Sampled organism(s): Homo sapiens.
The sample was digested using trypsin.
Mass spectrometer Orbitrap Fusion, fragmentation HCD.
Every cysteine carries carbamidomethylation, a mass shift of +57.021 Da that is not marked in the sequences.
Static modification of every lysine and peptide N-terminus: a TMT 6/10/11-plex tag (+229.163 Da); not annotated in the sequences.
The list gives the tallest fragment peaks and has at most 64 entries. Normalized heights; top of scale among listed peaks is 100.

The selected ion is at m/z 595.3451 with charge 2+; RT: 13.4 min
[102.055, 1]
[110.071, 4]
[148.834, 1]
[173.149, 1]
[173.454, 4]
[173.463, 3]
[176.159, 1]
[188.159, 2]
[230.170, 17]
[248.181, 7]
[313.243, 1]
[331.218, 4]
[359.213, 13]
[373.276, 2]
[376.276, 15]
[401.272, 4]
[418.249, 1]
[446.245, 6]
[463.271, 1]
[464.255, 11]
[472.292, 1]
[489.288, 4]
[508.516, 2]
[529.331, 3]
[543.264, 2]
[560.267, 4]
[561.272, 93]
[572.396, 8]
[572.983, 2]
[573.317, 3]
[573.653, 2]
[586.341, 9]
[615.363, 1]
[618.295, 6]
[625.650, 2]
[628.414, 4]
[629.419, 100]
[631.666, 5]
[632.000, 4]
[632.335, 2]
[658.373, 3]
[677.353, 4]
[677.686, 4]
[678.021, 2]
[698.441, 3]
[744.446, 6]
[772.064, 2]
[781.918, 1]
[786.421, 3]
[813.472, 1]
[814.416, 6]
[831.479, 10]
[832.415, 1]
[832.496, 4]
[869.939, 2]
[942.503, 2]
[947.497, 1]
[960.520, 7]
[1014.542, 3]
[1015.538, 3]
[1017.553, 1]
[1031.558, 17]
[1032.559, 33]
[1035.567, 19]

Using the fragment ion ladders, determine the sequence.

The neutral mass of the precursor (m/z 595.3451, 2+) is 1188.676 Da.

y ladder, starting at 19.018 for water plus a proton, read from the C-terminus:
y1 376.276: +357.258 = K(+229.16)
y3 572.396: +196.120 = possibly P + V (order not shown)
y4 629.419: +57.023 = G
y5 744.446: +115.027 = possibly D
y6 831.479: +87.033 = S
Remaining mass between the last y ion and MH+: 358.20 = E with the terminal +229.16

b ions, from the N-terminus, starting at a proton (1.007):
b1 359.213: +358.206 = E with the terminal +229.16
b2 446.245: +87.032 = S
b3 561.272: +115.027 = possibly D
b4 618.295: +57.023 = G
b6 814.416: +196.121 = possibly P + V (order not shown)
Last b -> MH+ - H2O (whole peptide): 357.26 = K(+229.16)

What the steps support is ES<gap 115.027>G<gap 196.121>K; they leave the rest open.

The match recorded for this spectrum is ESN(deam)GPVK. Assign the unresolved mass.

N(deam) accounts for the 115.027 gap (calc. 115.027).
PV accounts for the 196.121 gap (calc. 196.121).
Whole peptide: calculated 1188.676 Da, measured 1188.676.

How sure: near certain
Annotation:
- immonium E, 102.06
- intact tag, 230.17
- a1, 331.22
- b1, 359.21
- y1, 376.28
- a2, 418.25
- b2, 446.25
- b3-H2O, 543.26
- b3, 561.27
- y3, 572.40
- p-H2O++, 586.34
- b4, 618.30
- y4, 629.42
- y5, 744.45
- a6, 786.42
- y6-H2O, 813.47
- b6, 814.42
- y6, 831.48